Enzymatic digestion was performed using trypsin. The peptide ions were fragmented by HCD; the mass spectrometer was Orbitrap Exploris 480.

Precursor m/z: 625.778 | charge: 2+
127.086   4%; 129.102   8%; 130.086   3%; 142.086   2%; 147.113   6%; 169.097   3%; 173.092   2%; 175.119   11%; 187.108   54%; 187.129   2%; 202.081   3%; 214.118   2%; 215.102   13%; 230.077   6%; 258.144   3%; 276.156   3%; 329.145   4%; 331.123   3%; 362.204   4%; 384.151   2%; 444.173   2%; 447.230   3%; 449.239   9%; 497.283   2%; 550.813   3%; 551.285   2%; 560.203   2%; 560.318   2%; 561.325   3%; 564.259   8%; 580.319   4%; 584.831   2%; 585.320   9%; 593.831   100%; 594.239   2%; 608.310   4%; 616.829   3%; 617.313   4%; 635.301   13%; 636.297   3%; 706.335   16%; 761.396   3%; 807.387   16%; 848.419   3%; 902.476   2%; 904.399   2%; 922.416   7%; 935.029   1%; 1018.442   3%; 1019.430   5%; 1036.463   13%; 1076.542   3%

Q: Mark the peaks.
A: [(187.108, "a2"), (807.387, "y8"), (706.335, "y7"), (215.102, "b2"), (635.301, "y6"), (1036.463, "y10"), (449.239, "y4"), (564.259, "y5"), (129.102, "y1-H2O"), (922.416, "y9"), (230.077, "int. ND"), (147.113, "y1"), (1019.430, "y10-NH3"), (329.145, "b3"), (362.204, "y3"), (1018.442, "y10-H2O"), (258.144, "y2-NH3"), (202.081, "int. ND-CO"), (331.123, "int. NDT"), (130.086, "y1-NH3"), (904.399, "y9-H2O"), (444.173, "b4"), (214.118, "int. VN"), (173.092, "int. TA")]

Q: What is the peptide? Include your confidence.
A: DVNDTAADSSQK, secure, 99%

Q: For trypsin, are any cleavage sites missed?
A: Zero.

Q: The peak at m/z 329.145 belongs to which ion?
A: The peak at m/z 329.145 is the ion b3, which here means the first 3 residues (DVN), charge 1+.

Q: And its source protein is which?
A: ATPase GET3D, chloroplastic (GET3D, Q6DYE4), residues 45 to 56 (not unique: other genes encoding it, 1).

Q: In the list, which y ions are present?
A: y1, y3, y4, y5, y6, y7, y8, y9 and y10.